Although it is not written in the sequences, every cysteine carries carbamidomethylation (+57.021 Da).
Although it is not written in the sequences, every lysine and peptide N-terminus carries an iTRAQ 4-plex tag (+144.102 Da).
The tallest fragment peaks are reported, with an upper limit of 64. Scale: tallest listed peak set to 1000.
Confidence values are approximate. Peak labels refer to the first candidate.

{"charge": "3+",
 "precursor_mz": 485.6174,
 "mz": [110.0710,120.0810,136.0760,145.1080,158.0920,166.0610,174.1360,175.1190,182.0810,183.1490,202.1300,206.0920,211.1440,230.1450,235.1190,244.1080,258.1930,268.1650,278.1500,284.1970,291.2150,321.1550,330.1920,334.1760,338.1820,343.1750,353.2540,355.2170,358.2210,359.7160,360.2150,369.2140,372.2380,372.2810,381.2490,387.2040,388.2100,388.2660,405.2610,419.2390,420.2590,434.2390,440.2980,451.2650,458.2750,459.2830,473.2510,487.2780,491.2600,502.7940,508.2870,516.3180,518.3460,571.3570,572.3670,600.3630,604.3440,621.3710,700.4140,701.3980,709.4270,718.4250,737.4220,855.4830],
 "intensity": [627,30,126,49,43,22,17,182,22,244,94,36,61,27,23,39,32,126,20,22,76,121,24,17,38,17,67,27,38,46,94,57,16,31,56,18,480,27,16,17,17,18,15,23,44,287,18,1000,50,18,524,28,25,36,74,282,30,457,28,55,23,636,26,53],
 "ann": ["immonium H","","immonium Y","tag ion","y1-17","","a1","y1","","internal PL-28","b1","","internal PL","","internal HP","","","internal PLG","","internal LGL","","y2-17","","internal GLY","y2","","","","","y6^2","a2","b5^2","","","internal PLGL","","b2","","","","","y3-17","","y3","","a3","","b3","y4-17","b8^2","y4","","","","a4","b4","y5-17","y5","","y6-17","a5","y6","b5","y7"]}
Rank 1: GWVIHPLGLYR (near certain)
Modified residues: only the fixed ones; Formula: C68[13C]3H107N18[15N]O14; Precursor mass error: -0.8 ppm; Intensity explained: 88%; Backbone bonds with an ion: 10 of 10; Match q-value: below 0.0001; Protein match: Band 3 anion transport protein (Slc4a1, P04919); Stretches of unproven order: none

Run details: The sample analysed here came from Mus musculus. Recorded for this sample: material: sperm; itraq mix: Cmtm4 knockout and wild type. The proteins had been digested by trypsin. MS used: Q Exactive.